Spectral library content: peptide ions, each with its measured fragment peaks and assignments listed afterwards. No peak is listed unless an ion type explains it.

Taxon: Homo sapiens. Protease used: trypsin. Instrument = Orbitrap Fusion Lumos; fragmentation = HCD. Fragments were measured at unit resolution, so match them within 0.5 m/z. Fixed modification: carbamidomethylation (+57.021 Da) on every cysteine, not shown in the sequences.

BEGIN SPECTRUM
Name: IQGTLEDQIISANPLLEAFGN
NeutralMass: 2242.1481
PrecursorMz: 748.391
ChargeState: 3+
mass|I|assignment
173.11|999|y2-NH3
190.06|919|y2
225.16|191|b2-NH3
242.15|303|b2
337.10|519|y3
382.18|151|b4-H2O
383.14|157|b4-NH3
408.22|142|y4
513.33|248|b5
556.58|217|b10++
599.90|275|b11++
626.31|363|b12-H2O++
642.28|244|b6
692.36|148|b13++
739.39|145|b7-H2O
740.65|353|b14++
757.40|359|b7
860.46|272|y8
867.49|186|b8-H2O
868.44|332|b8-NH3
869.38|154|b8-NH3 iso1
885.46|908|b8
886.47|533|b8 iso1
980.51|316|b9-H2O
998.54|875|b9
999.47|511|b9 iso1
1111.66|446|b10
1112.66|270|b10 iso1
1366.70|172|b13-NH3
1383.85|449|b13
1384.81|405|b13 iso1
END SPECTRUM
Confidence: 0.99